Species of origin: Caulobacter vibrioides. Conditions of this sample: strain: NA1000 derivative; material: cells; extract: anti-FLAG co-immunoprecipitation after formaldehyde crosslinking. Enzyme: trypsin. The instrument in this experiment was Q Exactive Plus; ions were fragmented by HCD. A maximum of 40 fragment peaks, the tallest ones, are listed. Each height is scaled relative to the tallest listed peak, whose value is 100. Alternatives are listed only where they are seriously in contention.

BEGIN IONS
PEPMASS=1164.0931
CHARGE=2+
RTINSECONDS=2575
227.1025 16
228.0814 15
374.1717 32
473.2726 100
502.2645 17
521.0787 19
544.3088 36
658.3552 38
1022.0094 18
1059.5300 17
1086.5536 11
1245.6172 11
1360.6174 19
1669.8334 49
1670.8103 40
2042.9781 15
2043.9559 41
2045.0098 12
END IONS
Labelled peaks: 473.2726 = y5, 544.3088 = y6 +A, 1059.5300 = y11, 1245.6172 = y13 +AD, 1360.6174 = y14 +D, 1669.8334 = y17 +PLV, 2042.9781 = y20 +PEF, 1022.0094 = y20^2, 658.3552 = b6, 227.1025 = int(PE), 374.1717 = int(PEF), 502.2645 = int(KPEF)
Likeliest peptide: GVKPEFPLVDADTGEEVAPAGTK
ID confidence: 90%
Formula: C103H163N25O36; Precursor mass error: +1.0 ppm; Explained intensity: 73%; Backbone bonds with an ion: 7 of 22; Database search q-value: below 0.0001; Measured neutral mass: 2326.172 Da; Order taken from the database: G1-K3, P4-F6, P7-V9, A11-D12, T13-V17, P19-K23